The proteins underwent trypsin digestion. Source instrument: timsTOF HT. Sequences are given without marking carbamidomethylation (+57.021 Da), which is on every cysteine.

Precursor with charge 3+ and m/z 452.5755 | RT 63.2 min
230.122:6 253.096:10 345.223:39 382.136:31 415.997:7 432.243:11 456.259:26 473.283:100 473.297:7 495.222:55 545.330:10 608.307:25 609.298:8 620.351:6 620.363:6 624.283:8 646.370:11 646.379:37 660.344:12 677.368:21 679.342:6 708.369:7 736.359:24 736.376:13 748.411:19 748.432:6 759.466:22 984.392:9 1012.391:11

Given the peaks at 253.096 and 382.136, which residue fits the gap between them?
The gap is 129.040, which matches glutamate (E), residue mass 129.043.

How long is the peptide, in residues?
12 residues in total.

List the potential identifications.
DHELLAGFQAVR, probability 0.99

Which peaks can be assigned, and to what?
473.283,y4
495.222,b4
345.223,y3
382.136,b3
456.259,y4-NH3
608.307,b5
736.359,b7
677.368,y6
748.411,y7
660.344,y6-NH3
253.096,b2
708.369,a7
620.351,y5
679.342,b6

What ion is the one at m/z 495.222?
Identity of m/z 495.222: b4 - the first 4 residues (DHEL), charge 1+.

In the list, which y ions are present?
y3, y4, y5, y6 and y7.

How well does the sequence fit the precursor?
The calculated m/z equals 452.5737; accordingly, the error equals +3.9 ppm.